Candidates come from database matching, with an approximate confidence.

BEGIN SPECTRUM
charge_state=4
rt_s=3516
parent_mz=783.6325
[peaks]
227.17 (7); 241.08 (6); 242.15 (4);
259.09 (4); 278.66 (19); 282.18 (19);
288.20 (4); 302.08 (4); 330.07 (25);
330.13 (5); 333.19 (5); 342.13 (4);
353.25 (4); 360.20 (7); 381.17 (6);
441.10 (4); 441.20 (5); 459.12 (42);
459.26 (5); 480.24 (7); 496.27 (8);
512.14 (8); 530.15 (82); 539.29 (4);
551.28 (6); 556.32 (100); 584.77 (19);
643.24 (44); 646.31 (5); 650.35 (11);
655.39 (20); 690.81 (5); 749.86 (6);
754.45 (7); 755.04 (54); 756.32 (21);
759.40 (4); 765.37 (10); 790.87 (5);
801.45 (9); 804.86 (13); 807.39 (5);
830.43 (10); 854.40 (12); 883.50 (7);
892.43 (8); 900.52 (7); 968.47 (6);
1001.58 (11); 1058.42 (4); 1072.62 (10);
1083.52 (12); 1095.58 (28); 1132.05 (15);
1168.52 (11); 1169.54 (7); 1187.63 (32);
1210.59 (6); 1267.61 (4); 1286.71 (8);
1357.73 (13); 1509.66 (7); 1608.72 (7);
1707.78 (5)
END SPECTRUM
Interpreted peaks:
ion	m/z
y3+	360.20
y4+	459.26
y5+	556.32
y5++	278.66
y6+	655.39
y7+	754.45
y8+	883.50
y10+	1095.58
y11+	1210.59
y13++	749.86
y14++	807.39
y16++	892.43
y20++	1083.52
y21++	1132.05
y21+++	755.04
b3+	330.07
b4+	459.12
b5+	530.15
b6+	643.24
b7+	756.32
y5-NH3+	539.29
y18-H2O++	968.47
b4-H2O+	441.10
b5-H2O+	512.14
a3+	302.08
int(LI)	227.17
int(EE-H2O)	241.08
int(AVA)	242.15
int(EE)	259.09
int(EEA)	330.13
int(PDE)	342.13
int(PPDA)	381.17
int(PDEV)	441.20
int(PPDAV)	480.24
int(PPDAVA)	551.28
Peptide matches:
  C(pyrocam)GEEALIIPPDAVAVDC(cam)KDPDEVVPVGQR (0.70)
Measured neutral mass: 3130.501 Da

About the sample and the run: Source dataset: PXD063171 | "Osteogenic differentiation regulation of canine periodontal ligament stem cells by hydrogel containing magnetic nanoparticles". In terms of species, the sample is from Canis lupus lupus. Recorded for this sample: material: periodontal ligament stem cells. Cleaved with trypsin. Instrument: Q Exactive.